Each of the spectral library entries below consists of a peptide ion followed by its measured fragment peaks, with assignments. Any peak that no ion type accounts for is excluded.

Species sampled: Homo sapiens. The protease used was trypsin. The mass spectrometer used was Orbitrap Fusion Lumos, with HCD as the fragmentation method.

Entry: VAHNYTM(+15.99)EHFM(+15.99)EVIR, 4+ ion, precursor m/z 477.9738
110.071 100 imm. H
120.081 44 imm. F
136.076 74 imm. Y
175.119 54 y1
288.203 80 y2
387.271 33 y3
461.975 42 precursor-CH4SO++++
473.471 51 precursor-H2O++++
473.721 65 precursor-NH3++++
473.971 68 precursor-NH3++++ M+1
474.243 36 y7++
516.313 33 y4
550.235 27 b9++
580.282 68 y9-CH4SO++
603.939 89 y14+++
612.280 48 y9++
630.803 21 y10-CH4SO++
653.799 22 y10-H2O++
662.805 96 y10++
663.350 31 y5
746.420 44 y6-CH4SO
769.357 23 b7-CH4SO
Estimated confidence: confident

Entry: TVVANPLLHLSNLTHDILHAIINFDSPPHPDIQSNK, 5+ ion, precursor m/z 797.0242
110.072 3 imm. H
129.102 5 y1-H2O
173.129 100 a2
201.123 49 b2
285.156 4 int. VAN
300.192 13 b3
348.188 3 y3
371.229 5 b4
485.272 3 b5
566.791 13 y10++
589.330 3 y5
610.307 23 y11++
720.735 4 b20+++
741.354 4 y13++
757.002 4 y34^5
757.203 12 y34^5 M+1
757.403 18 y34^5 M+2
757.604 13 y34^5 M+3
758.430 3 b21+++
793.623 4 precursor-NH3^5
793.823 9 precursor-NH3^5 M+1
794.022 12 precursor-NH3^5 M+2
794.222 10 precursor-NH3^5 M+3
801.410 17 y7
836.759 3 y22+++
854.917 9 y15++
911.459 6 y16++
938.469 3 y8
975.161 4 y26+++
1015.507 5 y18++
1035.521 9 y9
1058.541 4 y28+++
1058.876 10 y28+++ M+1
1132.573 7 y10
1219.607 3 y11
Estimated confidence: confident